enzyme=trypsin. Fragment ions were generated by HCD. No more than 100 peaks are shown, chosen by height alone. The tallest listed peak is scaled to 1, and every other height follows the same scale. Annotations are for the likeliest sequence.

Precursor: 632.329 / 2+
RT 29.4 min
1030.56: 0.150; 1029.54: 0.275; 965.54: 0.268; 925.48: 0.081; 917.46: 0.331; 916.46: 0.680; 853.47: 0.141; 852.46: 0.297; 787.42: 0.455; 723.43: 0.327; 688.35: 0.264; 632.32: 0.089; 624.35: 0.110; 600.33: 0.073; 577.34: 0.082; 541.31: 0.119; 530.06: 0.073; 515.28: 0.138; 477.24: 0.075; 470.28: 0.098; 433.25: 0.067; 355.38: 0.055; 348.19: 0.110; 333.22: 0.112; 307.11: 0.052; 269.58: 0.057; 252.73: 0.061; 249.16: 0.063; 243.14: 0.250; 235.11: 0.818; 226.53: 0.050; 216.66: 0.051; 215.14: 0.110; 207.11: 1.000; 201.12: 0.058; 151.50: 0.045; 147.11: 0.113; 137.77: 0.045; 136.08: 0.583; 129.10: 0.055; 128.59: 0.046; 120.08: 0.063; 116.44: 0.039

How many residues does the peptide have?
11 residues long.

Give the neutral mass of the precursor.
The m/z less the proton mass (1.00728), all multiplied by 2, is 1262.643 Da.

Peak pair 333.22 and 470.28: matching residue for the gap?
The gap amounts to 137.06; the matching residue is histidine (H) at residue mass 137.06.

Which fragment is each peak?
y_1-H2O+ 129.10
immonium Y 136.08
y_1+ 147.11
a_2+ 207.11
int IE-CO 215.14
b_2+ 235.11
int IE 243.14
y_3+ 333.22
b_3+ 348.19
y_4+ 470.28
b_4+ 477.24
y_9++ 515.28
y_5+ 541.31
precursor-CH4SO++ 600.33
y_6-CH4SO+ 624.35
y_6+ 688.35
y_7+ 787.42
y_8-CH4SO+ 852.46
y_8-CH4SO+ 13C 853.47
y_8+ 916.46
y_8+ 13C 917.46
y_9-CH4SO+ 965.54
y_9+ 1029.54

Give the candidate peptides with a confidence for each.
AYIEVM[Oxidation]AHSVK [very strong]